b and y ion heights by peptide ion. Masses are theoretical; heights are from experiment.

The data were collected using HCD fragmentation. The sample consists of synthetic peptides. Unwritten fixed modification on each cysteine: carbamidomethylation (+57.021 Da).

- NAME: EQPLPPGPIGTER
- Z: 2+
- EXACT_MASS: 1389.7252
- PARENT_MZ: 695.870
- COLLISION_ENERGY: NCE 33
"m/e","I(rel)","assignment"
"1133.631","38","y11"
"1036.579","3","y10"
"923.495","100","y9"
"826.442","21","y8"
"729.389","7","y7"
"672.367","3","y6"
"631.349","53","y12²⁺"
"468.245","2","b4"
"462.251","94","y9²⁺"
"413.725","11","y8²⁺"
"405.209","1","y3"
"355.161","8","b3"
"336.687","2","y6²⁺"
"304.162","1","y2"
"258.108","26","b2"
"175.119","23","y1"

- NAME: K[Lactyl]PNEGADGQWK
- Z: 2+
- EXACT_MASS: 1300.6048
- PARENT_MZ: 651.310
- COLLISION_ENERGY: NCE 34
"m/e","I(rel)","assignment"
"1155.506","2","b10"
"1101.496","100","y10"
"1004.443","84","y9"
"969.427","21","b9"
"890.400","43","y8"
"841.369","4","b8"
"784.347","13","b7"
"761.358","76","y7"
"704.336","17","y6"
"669.320","7","b6"
"633.299","25","y5"
"598.283","6","b5"
"551.252","59","y10²⁺"
"541.262","19","b4"
"518.272","68","y4"
"502.725","1","y9²⁺"
"485.217","1","b9²⁺"
"461.251","5","y3"
"412.219","24","b3"
"392.677","1","b7²⁺"
"381.182","1","y7²⁺"
"333.192","55","y2"
"298.176","38","b2"
"147.113","33","y1"

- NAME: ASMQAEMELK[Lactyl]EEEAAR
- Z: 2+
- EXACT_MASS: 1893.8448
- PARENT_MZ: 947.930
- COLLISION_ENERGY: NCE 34
"m/e","I(rel)","assignment"
"1477.684","42","y12"
"1406.647","31","y11"
"1277.604","40","y10"
"1146.564","39","y9"
"1017.521","41","y8"
"904.437","53","y7"
"704.321","22","y6"
"317.193","19","y3"
"175.119","100","y1"

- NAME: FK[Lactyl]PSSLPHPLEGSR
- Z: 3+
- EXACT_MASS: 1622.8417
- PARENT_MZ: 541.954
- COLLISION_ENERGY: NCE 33
"m/e","I(rel)","assignment"
"1179.612","7","y11"
"1092.580","7","y10"
"1005.548","4","y9"
"892.464","100","y8"
"829.445","1","b7"
"795.411","14","y7"
"738.894","1","y13²⁺"
"732.393","2","b6"
"725.372","7","b13²⁺"
"681.856","1","b12²⁺"
"658.352","69","y6"
"638.836","45","y12²⁺"
"619.309","7","b5"
"590.309","10","y11²⁺"
"561.299","6","y5"
"546.793","5","y10²⁺"
"532.282","1","b9²⁺"
"532.277","1","b4"
"503.277","3","y9²⁺"
"448.215","5","y4"
"446.735","18","y8²⁺"
"445.245","1","b3"
"415.226","1","b7²⁺"
"398.209","7","y7²⁺"
"348.192","21","b2"
"329.680","5","y6²⁺"
"319.172","9","y3"
"310.158","1","b5²⁺"
"262.151","1","y2"
"175.119","10","y1"

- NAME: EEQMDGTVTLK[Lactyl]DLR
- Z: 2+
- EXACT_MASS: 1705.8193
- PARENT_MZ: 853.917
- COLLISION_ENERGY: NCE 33
"m/e","I(rel)","assignment"
"1189.642","46","y10"
"1074.615","35","y9"
"916.546","31","y7"
"817.478","39","y6"
"387.151","37","b3"
"288.203","100","y2"
"175.119","85","y1"

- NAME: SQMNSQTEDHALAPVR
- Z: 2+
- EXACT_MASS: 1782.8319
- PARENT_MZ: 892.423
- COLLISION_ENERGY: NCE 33
"m/e","I(rel)","assignment"
"1437.708","10","y13"
"1342.569","5","b12"
"1323.665","15","y12"
"1236.633","13","y11"
"1158.448","6","b10"
"1108.575","32","y10"
"1007.527","18","y9"
"878.484","19","y8"
"784.878","7","y14²⁺"
"763.457","45","y7"
"662.336","6","y12²⁺"
"626.398","27","y6"
"555.361","20","y5"
"548.213","4","b5"
"461.181","10","b4"
"442.277","57","y4"
"371.240","79","y3"
"347.138","13","b3"
"274.187","4","y2"
"216.098","100","b2"
"175.119","34","y1"

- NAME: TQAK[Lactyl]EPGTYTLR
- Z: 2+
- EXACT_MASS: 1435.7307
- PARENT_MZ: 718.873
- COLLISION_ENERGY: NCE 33
"m/e","I(rel)","assignment"
"1207.632","48","y10"
"1136.595","25","y9"
"936.479","34","y8"
"885.431","4","b8"
"807.436","100","y7"
"710.383","16","y6"
"501.267","7","b4"
"389.251","4","y3"
"364.185","14","b6²⁺"
"301.151","17","b3"
"288.203","15","y2"
"230.114","40","b2"
"175.119","36","y1"

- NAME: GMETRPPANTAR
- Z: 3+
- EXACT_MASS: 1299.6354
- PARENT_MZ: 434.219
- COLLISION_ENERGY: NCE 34
"m/e","I(rel)","assignment"
"726.389","52","y7"
"629.337","13","y6"
"556.794","100","y10²⁺"
"532.284","5","y5"
"492.273","56","y9²⁺"
"461.247","7","y4"
"441.749","6","y8²⁺"
"363.698","24","y7²⁺"
"347.204","5","y3"
"315.172","4","y6²⁺"
"246.156","4","y2"
"189.069","10","b2"
"175.119","26","y1"